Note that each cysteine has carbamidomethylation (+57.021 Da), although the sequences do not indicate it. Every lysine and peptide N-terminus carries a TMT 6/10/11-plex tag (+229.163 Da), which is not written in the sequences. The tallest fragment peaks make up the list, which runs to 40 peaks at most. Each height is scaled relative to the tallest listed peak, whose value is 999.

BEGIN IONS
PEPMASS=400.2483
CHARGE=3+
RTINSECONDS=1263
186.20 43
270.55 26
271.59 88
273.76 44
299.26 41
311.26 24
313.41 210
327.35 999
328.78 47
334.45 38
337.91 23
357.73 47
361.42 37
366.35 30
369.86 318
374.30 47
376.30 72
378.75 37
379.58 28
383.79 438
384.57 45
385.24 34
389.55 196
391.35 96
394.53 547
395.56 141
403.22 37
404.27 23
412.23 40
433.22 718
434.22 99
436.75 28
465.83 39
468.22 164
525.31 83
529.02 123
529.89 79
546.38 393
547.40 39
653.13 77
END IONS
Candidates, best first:
1. THGQIGK, firm, 99%
Mods: only the fixed ones; Chemical formula: C47[13C]8H93N13[15N]2O14; Monoisotopic mass: 1197.7236 Da; Bond coverage: 5 of 6; Source protein: B-cell lymphoma/leukemia 11B (Bcl11b, Q99PV8); Protein positions: 835-841; Order taken from the database: T1-H2
Annotated peaks: 376.30 is y1; 433.22 is y2; 546.38 is y3; 366.35 is y5 2+; 468.22 is b2; 525.31 is b3; 327.35 is b4 2+; 383.79 is b5 2+; 412.23 is b6 2+; 394.53 is p-H2O 3+; 434.22 is y2 isotope; 547.40 is y3 isotope

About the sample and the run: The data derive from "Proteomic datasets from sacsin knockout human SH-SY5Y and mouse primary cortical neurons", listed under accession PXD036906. Sample origin: Mus musculus. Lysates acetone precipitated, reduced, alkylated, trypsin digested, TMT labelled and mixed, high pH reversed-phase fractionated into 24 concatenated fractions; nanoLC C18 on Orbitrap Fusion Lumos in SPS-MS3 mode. Digest: trypsin. The experiment used CID for fragmentation. Fragment tolerance: 0.5 m/z.